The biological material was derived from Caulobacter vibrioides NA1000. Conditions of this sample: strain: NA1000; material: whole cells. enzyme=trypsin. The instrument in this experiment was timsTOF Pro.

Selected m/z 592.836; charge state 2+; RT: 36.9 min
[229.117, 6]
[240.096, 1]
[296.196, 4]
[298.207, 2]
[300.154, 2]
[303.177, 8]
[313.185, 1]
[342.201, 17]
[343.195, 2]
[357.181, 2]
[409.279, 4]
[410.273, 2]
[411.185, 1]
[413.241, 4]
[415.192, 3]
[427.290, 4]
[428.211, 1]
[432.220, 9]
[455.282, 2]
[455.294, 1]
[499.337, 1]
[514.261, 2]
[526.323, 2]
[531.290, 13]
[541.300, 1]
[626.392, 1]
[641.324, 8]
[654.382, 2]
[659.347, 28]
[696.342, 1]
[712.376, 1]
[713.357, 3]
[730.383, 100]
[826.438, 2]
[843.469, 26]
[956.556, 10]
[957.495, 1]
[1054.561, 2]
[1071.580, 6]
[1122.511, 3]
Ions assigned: 303.177 (y(2)+ +QR) | 432.220 (y(3)+ +E) | 531.290 (y(4)+ +V) | 659.347 (y(5)+ +Q) | 730.383 (y(6)+ +A) | 843.469 (y(7)+ +I) | 956.556 (y(8)+ +L) | 1071.580 (y(9)+ +D) | 229.117 (b(2)+ +LD) | 342.201 (b(3)+ +L) | 455.282 (b(4)+ +I) | 526.323 (b(5)+ +A) | 654.382 (b(6)+ +Q) | 415.192 (y(3)-NH3+) | 514.261 (y(4)-NH3+) | 712.376 (y(6)-H2O+) | 713.357 (y(6)-NH3+) | 357.181 (y(6)-NH3++) | 826.438 (y(7)-NH3+) | 1054.561 (y(9)-NH3+) | 427.290 (a(4)+) | 313.185 (internal IAQ) | 413.241 (internal DLIA) | 428.211 (internal AQVE)
Match: LDLIAQVEQR
Match probability: 0.99
Other possibilities: none found
Mods: none; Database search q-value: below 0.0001; From protein: SURF1-like protein (CCNA_01847, A0A0H3CAG2)